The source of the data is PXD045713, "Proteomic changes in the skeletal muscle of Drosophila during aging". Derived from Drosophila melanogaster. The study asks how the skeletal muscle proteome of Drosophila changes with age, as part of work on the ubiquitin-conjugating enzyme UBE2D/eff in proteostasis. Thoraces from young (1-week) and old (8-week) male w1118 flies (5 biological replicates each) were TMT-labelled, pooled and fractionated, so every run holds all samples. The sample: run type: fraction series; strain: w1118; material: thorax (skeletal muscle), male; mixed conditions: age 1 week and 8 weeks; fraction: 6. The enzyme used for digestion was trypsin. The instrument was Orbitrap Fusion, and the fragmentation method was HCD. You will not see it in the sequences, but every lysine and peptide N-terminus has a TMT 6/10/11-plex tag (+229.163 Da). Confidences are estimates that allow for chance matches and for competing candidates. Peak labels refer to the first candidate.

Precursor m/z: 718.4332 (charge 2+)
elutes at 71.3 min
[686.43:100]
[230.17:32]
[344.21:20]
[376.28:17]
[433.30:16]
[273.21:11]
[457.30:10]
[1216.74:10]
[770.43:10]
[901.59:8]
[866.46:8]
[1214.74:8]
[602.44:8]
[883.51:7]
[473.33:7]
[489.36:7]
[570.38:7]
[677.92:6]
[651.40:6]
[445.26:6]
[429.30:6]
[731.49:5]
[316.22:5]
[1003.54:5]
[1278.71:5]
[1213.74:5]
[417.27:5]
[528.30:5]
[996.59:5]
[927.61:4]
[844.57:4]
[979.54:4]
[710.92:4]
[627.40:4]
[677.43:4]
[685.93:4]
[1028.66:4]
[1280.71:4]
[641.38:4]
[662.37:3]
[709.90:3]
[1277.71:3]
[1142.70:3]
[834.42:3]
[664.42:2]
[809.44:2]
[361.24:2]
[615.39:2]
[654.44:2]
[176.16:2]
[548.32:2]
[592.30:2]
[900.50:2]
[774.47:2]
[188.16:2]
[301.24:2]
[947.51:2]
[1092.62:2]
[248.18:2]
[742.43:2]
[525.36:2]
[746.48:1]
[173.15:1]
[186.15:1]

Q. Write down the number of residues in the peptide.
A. 8 amino acid residues.

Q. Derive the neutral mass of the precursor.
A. 1434.852 Da, the result of (m/z minus 1.00728) times 2.

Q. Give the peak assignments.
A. 376.28 is y1 +K, 489.36 is y2 +L, 602.44 is y3 +L, 731.49 is y4 +E, 844.57 is y5 +L, 344.21 is b1 +N, 445.26 is b2 +T, 592.30 is b3 +M(+15.99), 834.42 is b5 +LE, 947.51 is b6 +L, 927.61 is y6-CH4SO, 1028.66 is y7-CH4SO, 528.30 is b3-CH4SO, 641.38 is b4-CH4SO, 770.43 is b5-CH4SO, 883.51 is b6-CH4SO, 996.59 is b7-CH4SO, 316.22 is a1, 417.27 is a2, 686.43 is precursor-CH4SO²⁺, 230.17 is intact tag

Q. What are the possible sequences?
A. NTM(+15.99)LELLK
Confidence: confident
Close rivals: n/a

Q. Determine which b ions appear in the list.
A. b1, b2, b3, b5 and b6.